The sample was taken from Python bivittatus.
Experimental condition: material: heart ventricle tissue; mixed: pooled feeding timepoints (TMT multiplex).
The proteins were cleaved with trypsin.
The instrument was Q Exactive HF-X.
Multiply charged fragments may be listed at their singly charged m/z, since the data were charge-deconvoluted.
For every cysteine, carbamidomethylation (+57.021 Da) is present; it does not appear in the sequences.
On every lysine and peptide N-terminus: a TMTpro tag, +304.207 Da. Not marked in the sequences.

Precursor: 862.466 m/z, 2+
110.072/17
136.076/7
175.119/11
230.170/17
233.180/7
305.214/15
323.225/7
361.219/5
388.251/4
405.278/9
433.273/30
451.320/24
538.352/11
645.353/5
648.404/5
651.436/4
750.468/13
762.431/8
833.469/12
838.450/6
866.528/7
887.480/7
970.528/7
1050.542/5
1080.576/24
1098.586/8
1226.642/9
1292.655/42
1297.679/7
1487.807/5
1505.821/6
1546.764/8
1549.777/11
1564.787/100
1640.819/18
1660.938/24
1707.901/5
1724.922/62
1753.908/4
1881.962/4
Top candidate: QPDLEYLAEVSR (very strong, 99%)
Molecular formula: C70[13C]7H123N17[15N]2O25
Intensity explained: 16%
Bonds covered: 6 of 11
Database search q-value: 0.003
Protein match: Succinate dehydrogenase assembly factor 2, mitochondrial (SDHAF2, A0A9F2R981)
Position in protein: 144-155
Peak assignments:
- y_1, 175.119
- y_3, 361.219
- b_1, 433.273
- b_3, 645.353
- b_5, 887.480
- b_6, 1050.542
- a_1, 405.278
- imm(Y), 136.076
- cleaved tag, 305.214